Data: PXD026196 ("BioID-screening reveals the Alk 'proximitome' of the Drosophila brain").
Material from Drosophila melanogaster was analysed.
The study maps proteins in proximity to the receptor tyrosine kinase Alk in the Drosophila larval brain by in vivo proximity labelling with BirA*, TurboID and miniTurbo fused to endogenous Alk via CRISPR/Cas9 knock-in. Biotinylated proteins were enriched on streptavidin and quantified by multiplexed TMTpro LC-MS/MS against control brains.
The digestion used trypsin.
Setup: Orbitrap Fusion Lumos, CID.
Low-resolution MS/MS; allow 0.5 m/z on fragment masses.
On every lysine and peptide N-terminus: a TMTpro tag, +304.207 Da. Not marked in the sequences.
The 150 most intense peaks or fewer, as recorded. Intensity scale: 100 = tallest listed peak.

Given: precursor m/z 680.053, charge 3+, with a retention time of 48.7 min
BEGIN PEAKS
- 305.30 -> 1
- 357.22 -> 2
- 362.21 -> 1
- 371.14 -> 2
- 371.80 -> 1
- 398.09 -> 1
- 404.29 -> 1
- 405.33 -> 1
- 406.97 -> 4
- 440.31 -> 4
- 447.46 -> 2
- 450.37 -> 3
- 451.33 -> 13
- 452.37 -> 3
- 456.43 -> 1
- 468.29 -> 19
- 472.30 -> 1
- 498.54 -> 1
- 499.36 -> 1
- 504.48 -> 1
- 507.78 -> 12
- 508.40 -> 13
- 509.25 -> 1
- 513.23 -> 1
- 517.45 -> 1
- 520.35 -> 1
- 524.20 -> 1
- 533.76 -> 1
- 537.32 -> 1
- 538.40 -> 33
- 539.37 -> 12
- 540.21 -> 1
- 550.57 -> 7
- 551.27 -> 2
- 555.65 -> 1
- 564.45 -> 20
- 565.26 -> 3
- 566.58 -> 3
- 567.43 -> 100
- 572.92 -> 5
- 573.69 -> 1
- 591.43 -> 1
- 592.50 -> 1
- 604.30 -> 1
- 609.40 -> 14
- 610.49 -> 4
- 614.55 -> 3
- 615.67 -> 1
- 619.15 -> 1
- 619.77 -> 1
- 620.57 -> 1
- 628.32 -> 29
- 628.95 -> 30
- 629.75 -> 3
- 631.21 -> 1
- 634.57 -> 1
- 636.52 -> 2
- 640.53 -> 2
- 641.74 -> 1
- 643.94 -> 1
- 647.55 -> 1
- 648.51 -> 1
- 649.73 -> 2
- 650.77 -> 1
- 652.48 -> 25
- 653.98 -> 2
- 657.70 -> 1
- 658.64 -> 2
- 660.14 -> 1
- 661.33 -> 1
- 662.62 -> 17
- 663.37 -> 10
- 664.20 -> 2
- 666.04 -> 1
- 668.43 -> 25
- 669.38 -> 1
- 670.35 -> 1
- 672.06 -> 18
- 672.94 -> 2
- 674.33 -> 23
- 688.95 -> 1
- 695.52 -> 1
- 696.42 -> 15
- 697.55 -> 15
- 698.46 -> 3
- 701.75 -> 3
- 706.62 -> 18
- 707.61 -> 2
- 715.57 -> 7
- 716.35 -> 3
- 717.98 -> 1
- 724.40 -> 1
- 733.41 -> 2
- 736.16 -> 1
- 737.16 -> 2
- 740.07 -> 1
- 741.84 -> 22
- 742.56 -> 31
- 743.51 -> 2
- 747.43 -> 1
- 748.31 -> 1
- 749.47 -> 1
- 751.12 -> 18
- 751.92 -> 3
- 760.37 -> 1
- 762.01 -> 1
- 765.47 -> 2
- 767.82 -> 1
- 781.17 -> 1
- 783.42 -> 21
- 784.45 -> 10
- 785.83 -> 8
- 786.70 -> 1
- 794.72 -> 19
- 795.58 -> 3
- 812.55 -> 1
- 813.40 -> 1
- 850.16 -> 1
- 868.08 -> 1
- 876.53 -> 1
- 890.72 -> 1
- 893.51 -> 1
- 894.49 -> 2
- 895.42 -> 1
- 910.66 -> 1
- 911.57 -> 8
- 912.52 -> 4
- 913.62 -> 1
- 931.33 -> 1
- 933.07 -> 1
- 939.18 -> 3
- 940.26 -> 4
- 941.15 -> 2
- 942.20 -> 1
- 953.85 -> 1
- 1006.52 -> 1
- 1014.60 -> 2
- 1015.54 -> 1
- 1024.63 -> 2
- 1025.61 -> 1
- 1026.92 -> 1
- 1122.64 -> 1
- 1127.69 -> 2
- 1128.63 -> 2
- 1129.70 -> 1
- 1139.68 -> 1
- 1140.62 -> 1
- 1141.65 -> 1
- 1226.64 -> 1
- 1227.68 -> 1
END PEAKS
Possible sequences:
* VISHASDLQSSASK (very strong, 99%)
Molecular formula: C75[13C]14H150N20[15N]4O29
Calculated monoisotopic mass: 2037.1352 Da
Matched intensity: 43%
Backbone bonds with an ion: 8 of 13
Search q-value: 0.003
Taxon: Drosophila melanogaster
Observed mass: 2037.137 Da
Order not shown by the fragments: V1-S6
Interpreted peaks:
451.33	y1
538.40	y2
609.40	y3
696.42	y4
783.42	y5
911.57	y6
1024.63	y7
450.37	b6++
507.78	b7++
1127.69	b8
564.45	b8++
628.32	b9++
672.06	b10++
715.57	b11++
751.12	b12++
794.72	b13++
765.47	y5-H2O
894.49	y6-NH3
706.62	b11-H2O++
741.84	b12-H2O++
674.33	precursor-H2O+++
452.37	y1 isotope
539.37	y2 isotope
610.49	y3 isotope
784.45	y5 isotope
895.42	y6-NH3 isotope
912.52	y6 isotope
1025.61	y7 isotope